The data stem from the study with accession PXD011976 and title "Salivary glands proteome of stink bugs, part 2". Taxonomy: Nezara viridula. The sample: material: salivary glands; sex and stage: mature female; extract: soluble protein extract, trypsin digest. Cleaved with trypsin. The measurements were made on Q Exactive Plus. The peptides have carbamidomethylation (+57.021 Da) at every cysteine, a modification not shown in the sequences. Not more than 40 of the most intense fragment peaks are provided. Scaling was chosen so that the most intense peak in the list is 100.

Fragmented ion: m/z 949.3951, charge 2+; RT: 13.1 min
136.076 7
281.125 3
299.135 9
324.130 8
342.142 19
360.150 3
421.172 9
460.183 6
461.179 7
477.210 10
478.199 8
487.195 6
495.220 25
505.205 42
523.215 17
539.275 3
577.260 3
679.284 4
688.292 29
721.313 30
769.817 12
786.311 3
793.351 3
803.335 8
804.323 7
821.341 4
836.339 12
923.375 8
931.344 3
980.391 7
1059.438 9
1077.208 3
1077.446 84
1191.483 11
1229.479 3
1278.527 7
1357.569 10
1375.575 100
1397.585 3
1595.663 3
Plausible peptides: {"SGGTGYPSNPGSN(deam)GSGNSGDK": "99%"}
PTMs: deamidation on N13
Monoisotopic mass: 1896.7722 Da
Error: +1.8 ppm
Bonds covered: 11 of 20
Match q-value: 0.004
Protein: Chitin-binding type-2 domain-containing protein (NEZAVI_LOCUS14211, A0A9P0MT52)
Position in protein: 83-103
Protein's organism: Nezara viridula
Precursor neutral mass: 1896.776 Da
Residues the ladder does not order: S1-T4, G14-S15, G16-K21
Peak labels: 136.076 Y immonium; 281.125 internal PSN-H2O; 299.135 internal PSN; 342.142 b5-H2O; 360.150 b5; 495.220 a6; 505.205 b6-H2O; 523.215 b6; 577.260 y6; 679.284 y15-H2O++; 688.292 y15++; 721.313 y8; 769.817 y16++; 793.351 a9; 803.335 b9-H2O; 804.323 b9-NH3; 821.341 b9; 836.339 y9; 923.375 y10; 980.391 y11; 1059.438 y12-H2O; 1077.446 y12; 1191.483 y13; 1278.527 y14; 1357.569 y15-H2O; 1375.575 y15; 1595.663 y17